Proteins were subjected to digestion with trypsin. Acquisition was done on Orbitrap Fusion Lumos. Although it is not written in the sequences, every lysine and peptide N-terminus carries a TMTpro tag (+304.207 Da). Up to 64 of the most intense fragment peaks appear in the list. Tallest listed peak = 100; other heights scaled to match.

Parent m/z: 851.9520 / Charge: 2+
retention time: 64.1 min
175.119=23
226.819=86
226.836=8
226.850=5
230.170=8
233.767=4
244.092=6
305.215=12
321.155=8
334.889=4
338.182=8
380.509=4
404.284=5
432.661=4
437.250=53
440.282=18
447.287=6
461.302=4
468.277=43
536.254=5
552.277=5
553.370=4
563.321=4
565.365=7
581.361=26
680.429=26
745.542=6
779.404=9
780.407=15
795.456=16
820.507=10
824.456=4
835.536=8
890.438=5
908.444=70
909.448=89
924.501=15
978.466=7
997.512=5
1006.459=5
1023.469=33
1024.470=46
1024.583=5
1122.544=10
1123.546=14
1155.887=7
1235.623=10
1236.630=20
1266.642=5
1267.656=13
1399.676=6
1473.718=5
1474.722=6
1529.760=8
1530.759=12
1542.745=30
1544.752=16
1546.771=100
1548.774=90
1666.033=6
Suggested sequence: YIVN(deam)EVQDVYR (confident)
Mods: deamidation on N4
Error: -0.2 ppm
Bonds covered: 9 of 10
Observed mass: 1701.889 Da
Residues whose order the peaks leave open: V6-Q7
Peak annotations: y7 = 908.444 | y3 = 437.250 | b1 = 468.277 | y8 = 1023.469 | b3 = 680.429 | b2 = 581.361 | y1 = 175.119 | a1 = 440.282 | b4 = 795.456 | b5 = 924.501 | tag ion = 305.215 | y10 = 1235.623 | y9 = 1122.544 | y6 = 779.404 | y2-NH3 = 321.155 | y2 = 338.182 | y7-H2O = 890.438 | b8 = 1266.642 | y4 = 552.277 | a2 = 553.370